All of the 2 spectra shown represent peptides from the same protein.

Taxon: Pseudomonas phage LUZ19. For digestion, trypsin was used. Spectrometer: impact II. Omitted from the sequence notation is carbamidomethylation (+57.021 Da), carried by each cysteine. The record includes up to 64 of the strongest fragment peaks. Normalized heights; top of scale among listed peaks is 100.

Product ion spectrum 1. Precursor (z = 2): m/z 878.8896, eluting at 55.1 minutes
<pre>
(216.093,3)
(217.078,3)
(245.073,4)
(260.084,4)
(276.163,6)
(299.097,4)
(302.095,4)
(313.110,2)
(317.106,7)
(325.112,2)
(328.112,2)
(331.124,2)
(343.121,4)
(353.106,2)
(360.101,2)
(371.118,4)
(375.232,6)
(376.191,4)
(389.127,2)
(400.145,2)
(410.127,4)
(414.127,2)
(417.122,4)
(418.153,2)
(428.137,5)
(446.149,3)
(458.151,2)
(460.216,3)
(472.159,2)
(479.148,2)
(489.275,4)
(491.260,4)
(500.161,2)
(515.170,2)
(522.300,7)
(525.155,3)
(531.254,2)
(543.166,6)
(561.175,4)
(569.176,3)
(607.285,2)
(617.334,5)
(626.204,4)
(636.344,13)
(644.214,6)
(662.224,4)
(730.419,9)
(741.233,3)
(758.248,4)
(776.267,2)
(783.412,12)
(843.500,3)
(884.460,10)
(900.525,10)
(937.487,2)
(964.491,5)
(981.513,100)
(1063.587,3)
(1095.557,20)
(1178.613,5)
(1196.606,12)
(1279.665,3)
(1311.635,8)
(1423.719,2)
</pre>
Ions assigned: 276.16 is y2 | 299.10 is b4-H2O | 302.10 is int. GDE | 317.11 is b4 | 360.10 is int. DED | 375.23 is y3 | 389.13 is int. SGDE | 417.12 is int. GDED | 418.15 is a5 | 428.14 is b5-H2O | 446.15 is b5 | 460.22 is int. NPTF | 491.26 is y8^2+ | 522.30 is y4 | 543.17 is b6-H2O | 561.18 is b6 | 607.29 is int. PTFNF | 636.34 is y5 | 644.21 is b7-H2O | 662.22 is b7 | 758.25 is b8-H2O | 776.27 is b8 | 783.41 is y6 | 884.46 is y7 | 964.49 is y8-NH3 | 981.51 is y8 | 1095.56 is y9 | 1196.61 is y10 | 1311.64 is y11
Match: GSGDEDTNPTFNFVTR
Chance of being right: 0.99
Apparently also in the isolation window: NTDGSTDYGILQINSR, charge 2, m/z 877.42; its peaks: 331.12 is b3 | 376.19 is y3 | 489.28 is y4 | 617.33 is y5 | 730.42 is y6 | 843.50 is y7 | 900.53 is y8 | 1063.59 is y9 | 1178.61 is y10 | 1279.67 is y11 | 1423.72 is y13

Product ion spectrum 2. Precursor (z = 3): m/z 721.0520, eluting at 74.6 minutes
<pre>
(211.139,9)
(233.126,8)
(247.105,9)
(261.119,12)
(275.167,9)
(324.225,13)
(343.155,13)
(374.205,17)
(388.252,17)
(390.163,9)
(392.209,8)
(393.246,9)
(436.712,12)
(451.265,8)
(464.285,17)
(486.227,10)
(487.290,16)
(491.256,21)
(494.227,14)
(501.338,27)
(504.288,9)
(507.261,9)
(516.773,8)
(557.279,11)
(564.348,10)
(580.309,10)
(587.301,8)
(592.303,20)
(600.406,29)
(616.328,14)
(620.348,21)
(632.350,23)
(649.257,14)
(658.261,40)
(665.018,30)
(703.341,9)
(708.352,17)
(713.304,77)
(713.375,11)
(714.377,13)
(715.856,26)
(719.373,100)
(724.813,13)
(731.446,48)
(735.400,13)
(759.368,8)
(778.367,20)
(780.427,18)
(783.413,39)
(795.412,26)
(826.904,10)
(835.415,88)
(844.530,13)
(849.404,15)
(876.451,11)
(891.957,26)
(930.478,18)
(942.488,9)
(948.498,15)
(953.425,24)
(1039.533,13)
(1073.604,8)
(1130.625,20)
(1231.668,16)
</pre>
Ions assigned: 275.17 is y2 | 388.25 is y3 | 392.21 is b7^2+ | 501.34 is y4 | 507.26 is b9-H2O^2+ | 600.41 is y5 | 620.35 is b6 | 715.86 is b13^2+ | 731.45 is y6 | 783.41 is b7 | 844.53 is y7 | 930.48 is b8 | 1073.60 is y9 | 1130.63 is y10 | 1231.67 is y11
Match: HQIIGAYFTGDNLMVLIQK
Chance of being right: 0.99

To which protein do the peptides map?
Tail tubular protein B (gp34, A9J7C0).

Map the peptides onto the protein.
GSGDEDTNPTFNFVTR (373-388), HQIIGAYFTGDNLMVLIQK (589-607).

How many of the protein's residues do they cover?
The peptides include 35 of the 826 residues of the protein (4%).